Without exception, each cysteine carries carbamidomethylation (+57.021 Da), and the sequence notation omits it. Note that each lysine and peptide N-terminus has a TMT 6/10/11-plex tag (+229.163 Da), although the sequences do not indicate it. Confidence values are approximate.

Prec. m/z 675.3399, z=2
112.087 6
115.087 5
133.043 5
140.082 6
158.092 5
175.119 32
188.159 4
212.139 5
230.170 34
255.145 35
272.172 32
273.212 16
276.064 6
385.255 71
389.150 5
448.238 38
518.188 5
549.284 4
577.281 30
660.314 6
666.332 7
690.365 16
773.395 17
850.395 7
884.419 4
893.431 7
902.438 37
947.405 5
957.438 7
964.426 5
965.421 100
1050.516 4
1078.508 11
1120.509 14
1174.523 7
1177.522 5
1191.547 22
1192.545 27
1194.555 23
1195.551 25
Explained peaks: y1 (175.119), y2 (272.172), y3 (385.255), y5 (660.314), y6 (773.395), y7 (902.438), b1 (448.238), b2 (577.281), b3 (690.365), b4 (850.395), b5 (965.421), b6 (1078.508), y1-17 (158.092), y2-17 (255.145), b5-18 (947.405), a2 (549.284), a6 (1050.516), precursor-18^2+ (666.332), int(CD) (276.064), int(LCD) (389.150), int(ELCD) (518.188), immonium R-17 (112.087), immonium C(cam) (133.043), whole tag (230.170)
Likeliest peptide: W[+31.9898]ELCDIPR (90%)
Formula: C56[13C]4H93N14[15N]O18S
Precursor mass error: +0.3 ppm
Source protein: Plasminogen (PLG, P00747)
Position in protein: 254-261
Species: Homo sapiens

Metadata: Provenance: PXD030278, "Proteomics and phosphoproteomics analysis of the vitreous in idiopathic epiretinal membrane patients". Source species: Homo sapiens. Peptides were generated by digestion with trypsin. Instrument: Orbitrap Exploris 480, HCD.